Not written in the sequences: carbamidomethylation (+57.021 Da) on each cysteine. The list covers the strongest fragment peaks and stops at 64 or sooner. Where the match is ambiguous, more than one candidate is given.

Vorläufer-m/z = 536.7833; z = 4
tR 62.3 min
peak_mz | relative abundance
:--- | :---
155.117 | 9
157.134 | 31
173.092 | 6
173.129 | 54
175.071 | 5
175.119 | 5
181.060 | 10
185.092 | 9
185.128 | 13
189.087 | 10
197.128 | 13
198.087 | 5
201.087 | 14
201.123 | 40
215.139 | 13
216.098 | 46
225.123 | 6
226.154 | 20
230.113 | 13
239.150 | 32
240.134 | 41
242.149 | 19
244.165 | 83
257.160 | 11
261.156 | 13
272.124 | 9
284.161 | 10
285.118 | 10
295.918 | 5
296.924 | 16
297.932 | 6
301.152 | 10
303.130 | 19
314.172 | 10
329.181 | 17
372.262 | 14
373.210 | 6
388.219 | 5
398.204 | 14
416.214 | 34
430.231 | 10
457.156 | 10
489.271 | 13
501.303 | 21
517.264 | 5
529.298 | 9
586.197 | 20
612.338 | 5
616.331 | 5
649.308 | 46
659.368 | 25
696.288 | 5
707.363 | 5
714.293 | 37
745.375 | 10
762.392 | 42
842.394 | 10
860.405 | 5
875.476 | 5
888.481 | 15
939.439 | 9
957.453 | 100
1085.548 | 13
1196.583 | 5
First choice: LSSQITTSIQKPDEDEKPK
Posterior probability: 0.99
Modifications: none
Calculated mass: 2143.1008 Da
Mass error: +1.5 ppm
Precursor neutral mass: 2143.104 Da
Matched peaks:
244.165	y2
372.262	y3
501.303	y4
616.331	y5
745.375	y6
860.405	y7
957.453	y8
1085.548	y9
707.363	y12++
201.123	b2
416.214	b4
529.298	b5
226.154	y2-H2O
242.149	y4-H2O++
842.394	y7-H2O
939.439	y8-H2O
1196.583	y10-NH3
398.204	b4-H2O
612.338	b6-H2O
173.129	a2
388.219	a4
285.118	SSQ-H2O internal
303.130	SSQ internal
329.181	SQI internal
430.231	SQIT internal
457.156	PDED internal
586.197	PDEDE internal
714.293	PDEDEK internal

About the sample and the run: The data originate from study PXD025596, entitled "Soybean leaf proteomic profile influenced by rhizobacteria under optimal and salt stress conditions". The specimen is from Glycine max. Leaf protein extracted with a plant total protein kit after methanol/acetone washes, tryptic digestion, shotgun LC-MS/MS on Orbitrap, Mascot search against soybean RefSeq. Sample details: material: leaf; setting: growth chamber, vermiculite; time: 28 days after planting. Protease for the digest: trypsin. Spectra from Q Exactive HF.